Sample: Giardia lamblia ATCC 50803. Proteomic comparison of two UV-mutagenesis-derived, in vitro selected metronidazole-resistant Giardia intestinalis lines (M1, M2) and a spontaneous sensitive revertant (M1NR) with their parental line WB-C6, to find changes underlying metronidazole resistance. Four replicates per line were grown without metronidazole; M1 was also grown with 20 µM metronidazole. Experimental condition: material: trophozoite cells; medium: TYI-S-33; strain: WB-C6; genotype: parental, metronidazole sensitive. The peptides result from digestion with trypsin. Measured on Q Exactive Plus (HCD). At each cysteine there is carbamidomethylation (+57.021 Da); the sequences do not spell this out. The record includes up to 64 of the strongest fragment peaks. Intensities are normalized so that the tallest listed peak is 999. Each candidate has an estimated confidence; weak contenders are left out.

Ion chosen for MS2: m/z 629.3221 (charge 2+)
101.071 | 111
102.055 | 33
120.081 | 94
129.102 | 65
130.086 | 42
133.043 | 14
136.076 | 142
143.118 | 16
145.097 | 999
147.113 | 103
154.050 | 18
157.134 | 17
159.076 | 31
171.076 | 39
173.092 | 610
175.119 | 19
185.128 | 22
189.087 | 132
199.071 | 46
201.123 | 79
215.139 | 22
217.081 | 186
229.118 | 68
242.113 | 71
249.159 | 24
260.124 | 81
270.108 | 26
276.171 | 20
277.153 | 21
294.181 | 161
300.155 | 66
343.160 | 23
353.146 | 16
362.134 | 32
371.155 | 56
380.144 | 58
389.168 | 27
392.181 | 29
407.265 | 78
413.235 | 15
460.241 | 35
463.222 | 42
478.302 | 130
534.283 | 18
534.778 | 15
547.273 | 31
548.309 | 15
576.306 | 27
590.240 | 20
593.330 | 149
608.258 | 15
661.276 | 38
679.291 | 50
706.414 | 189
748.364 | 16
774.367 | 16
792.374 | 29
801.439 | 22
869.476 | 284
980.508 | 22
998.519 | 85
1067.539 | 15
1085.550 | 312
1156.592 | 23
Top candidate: TASEYLDALFK, 0.99
Modifications: none; Mass error: +0.6 ppm; Bonds covered: 10 of 10; Neutral mass: 1256.630 Da
Interpreted peaks: [(102.055, "immonium E"), (120.081, "immonium F"), (129.102, "y1-H2O+"), (130.086, "y1-NH3+"), (136.076, "immonium Y"), (145.097, "a2+"), (147.113, "y1+"), (157.134, "AL-CO internal"), (159.076, "AS internal"), (173.092, "b2+"), (185.128, "AL internal"), (189.087, "SE-CO internal"), (199.071, "SE-H2O internal"), (201.123, "LD-CO internal"), (217.081, "SE internal"), (229.118, "LD internal"), (242.113, "b3-H2O+"), (260.124, "b3+"), (276.171, "y2-H2O+"), (277.153, "y2-NH3+"), (294.181, "y2+"), (300.155, "LDA internal"), (362.134, "SEY-H2O internal"), (371.155, "b4-H2O+"), (380.144, "SEY internal"), (389.168, "b4+"), (392.181, "YLD internal"), (407.265, "y3+"), (463.222, "YLDA internal"), (478.302, "y4+"), (576.306, "y5-NH3+"), (593.330, "y5+"), (706.414, "y6+"), (869.476, "y7+"), (980.508, "y8-H2O+"), (998.519, "y8+"), (1067.539, "y9-H2O+"), (1085.550, "y9+"), (1156.592, "y10+")]